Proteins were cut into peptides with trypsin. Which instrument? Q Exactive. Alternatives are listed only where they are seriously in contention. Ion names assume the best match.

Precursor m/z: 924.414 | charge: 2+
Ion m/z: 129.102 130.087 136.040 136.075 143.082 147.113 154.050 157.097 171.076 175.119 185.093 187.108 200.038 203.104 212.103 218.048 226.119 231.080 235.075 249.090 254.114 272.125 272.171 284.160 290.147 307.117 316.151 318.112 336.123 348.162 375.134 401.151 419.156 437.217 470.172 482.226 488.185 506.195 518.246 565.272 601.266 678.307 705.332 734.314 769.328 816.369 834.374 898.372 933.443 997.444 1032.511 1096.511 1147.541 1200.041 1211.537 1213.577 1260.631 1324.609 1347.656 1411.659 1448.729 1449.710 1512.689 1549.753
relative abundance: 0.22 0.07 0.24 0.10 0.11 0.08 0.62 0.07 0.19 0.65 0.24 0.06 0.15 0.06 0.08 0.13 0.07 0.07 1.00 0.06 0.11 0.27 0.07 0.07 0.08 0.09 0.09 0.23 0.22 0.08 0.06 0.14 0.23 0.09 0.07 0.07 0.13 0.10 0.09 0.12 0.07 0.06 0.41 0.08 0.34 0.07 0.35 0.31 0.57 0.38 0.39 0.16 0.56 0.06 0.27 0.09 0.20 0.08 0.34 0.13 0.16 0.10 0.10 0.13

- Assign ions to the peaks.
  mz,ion
175.119,y1+
290.147,y2+
437.217,y3+
565.272,y4+
769.328,y6+
898.372,y7+
997.444,y8+
1096.511,y9+
1211.537,y10+
1324.609,y11+
1411.659,y12+
1512.689,y13+
235.075,b2+
336.123,b3+
705.332,y6-CH4SO+
834.374,y7-CH4SO+
933.443,y8-CH4SO+
1032.511,y9-CH4SO+
1147.541,y10-CH4SO+
1260.631,y11-CH4SO+
1347.656,y12-CH4SO+
1549.753,y14-CH4SO+
171.076,b2-CH4SO+
272.125,b3-CH4SO+
318.112,b3-H2O+
419.156,b4-H2O+
506.195,b5-H2O+
734.314,b7-H2O+
316.151,int SLD

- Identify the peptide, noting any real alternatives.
  SM[+15.9949]TTSLDVVEGM[+15.9949]QFDR
Posterior probability: 99%

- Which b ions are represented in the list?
  b2 and b3.